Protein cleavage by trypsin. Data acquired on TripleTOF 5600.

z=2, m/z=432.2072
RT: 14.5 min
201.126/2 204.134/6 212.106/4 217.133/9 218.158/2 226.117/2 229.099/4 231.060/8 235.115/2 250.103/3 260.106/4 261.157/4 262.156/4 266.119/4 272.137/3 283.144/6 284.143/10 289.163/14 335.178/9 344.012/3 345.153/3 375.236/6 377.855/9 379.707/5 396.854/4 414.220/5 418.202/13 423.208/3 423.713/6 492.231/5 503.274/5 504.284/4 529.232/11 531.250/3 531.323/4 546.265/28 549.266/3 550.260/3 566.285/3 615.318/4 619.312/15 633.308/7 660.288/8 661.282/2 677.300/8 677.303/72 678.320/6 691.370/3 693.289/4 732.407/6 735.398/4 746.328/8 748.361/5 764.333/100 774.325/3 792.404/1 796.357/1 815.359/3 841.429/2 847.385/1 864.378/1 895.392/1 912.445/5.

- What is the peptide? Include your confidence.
  VSMQENR
P(correct): 0.99
Other possibilities: none

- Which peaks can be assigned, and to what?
  289.163	y2 +NR
418.202	y3 +E
546.265	y4 +Q
677.303	y5 +M
764.333	y6 +S
272.137	y2-17
529.232	y4-17
660.288	y5-17
746.328	y6-18
423.208	parent-18(2+)
260.106	int MQ

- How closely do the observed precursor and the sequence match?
  Error +3.6 ppm vs. calculated m/z 432.2056.

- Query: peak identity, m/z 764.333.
  mz=764.333; ion=y6; description=the last 6 residues (SMQENR), charge 1+

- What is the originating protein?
  Ig-like domain-containing protein (LOC110520565, A0A8K9V1L5), residues 107 to 113; the same sequence is also encoded elsewhere (other genes: 1).